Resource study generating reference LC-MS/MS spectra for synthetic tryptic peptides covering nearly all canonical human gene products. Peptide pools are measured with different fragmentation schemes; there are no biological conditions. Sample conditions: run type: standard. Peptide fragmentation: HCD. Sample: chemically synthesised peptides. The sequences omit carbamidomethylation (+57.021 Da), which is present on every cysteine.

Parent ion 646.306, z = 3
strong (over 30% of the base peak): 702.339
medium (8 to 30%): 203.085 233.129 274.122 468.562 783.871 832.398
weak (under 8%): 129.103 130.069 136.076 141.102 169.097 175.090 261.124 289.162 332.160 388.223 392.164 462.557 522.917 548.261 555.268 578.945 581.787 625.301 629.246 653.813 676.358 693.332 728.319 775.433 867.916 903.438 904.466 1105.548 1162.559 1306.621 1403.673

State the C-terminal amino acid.
R = arginine.

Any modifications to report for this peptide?
No, nothing to report.

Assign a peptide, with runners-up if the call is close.
MAAPYPGSGGGSEVKCVGGR (99%)

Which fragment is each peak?
y3+: 289.16
y5+: 548.26
y6+: 676.36
y8+: 904.47
y11+: 1105.55
y12+: 1162.56
y12++: 581.79
y13++: 625.30
y14+: 1306.62
y14++: 653.81
y15+: 1403.67
y15++: 702.34
y16++: 783.87
y17++: 832.40
y17+++: 555.27
y18++: 867.92
y18+++: 578.95
y19++: 903.44
b2+: 203.09
b3+: 274.12
y15-H2O++: 693.33
a2+: 175.09
internal AP-CO: 141.10
internal AP: 169.10
internal PY-CO: 233.13
internal PY: 261.12
internal APY: 332.16
immonium Y: 136.08